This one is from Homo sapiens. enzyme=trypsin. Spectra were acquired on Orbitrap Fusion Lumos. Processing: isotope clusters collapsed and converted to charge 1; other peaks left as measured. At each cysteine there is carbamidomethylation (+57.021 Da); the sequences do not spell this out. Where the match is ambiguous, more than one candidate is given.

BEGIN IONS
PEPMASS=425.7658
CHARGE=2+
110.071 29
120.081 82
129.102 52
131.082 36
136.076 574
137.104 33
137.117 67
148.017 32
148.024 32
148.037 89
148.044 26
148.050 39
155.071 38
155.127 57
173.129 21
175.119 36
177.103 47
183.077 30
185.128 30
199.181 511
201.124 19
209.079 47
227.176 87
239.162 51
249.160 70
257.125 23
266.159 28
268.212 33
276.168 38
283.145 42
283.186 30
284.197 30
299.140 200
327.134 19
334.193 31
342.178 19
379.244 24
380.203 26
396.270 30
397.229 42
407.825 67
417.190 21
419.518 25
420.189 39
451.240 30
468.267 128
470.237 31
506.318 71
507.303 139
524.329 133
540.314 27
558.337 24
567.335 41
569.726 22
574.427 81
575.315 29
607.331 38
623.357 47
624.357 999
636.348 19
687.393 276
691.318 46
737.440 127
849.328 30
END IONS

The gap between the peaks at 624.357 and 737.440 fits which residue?
Spacing 113.083 -> leucine or isoleucine (L/I), residue mass 113.084.

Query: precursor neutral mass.
Computed: 849.517 Da. Method: (m/z − 1.00728) × 2.

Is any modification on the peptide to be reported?
Yes, the peptide bears a heavy SILAC label on K8.

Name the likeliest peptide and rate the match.
LIGVANQK(+8)
Confidence in the match: very high, 99%

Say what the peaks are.
155.127: y1+ +K(+8), 283.186: y2+ +Q, 397.229: y3+ +N, 468.267: y4+ +A, 567.335: y5+ +V, 624.357: y6+ +G, 737.440: y7+ +I, 227.176: b2+ +LI, 284.197: b3+ +G, 137.117: y1-H2O+, 266.159: y2-NH3+, 380.203: y3-NH3+, 451.240: y4-NH3+, 607.331: y6-NH3+, 199.181: a2+, 342.178: GVAN internal

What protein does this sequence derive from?
HEAT repeat-containing protein 1 (HEATR1, Q9H583), residues 656 to 663.

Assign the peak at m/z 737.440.
The m/z 737.440 peak is y7+, meaning the last 7 residues (IGVANQK), charge 1+.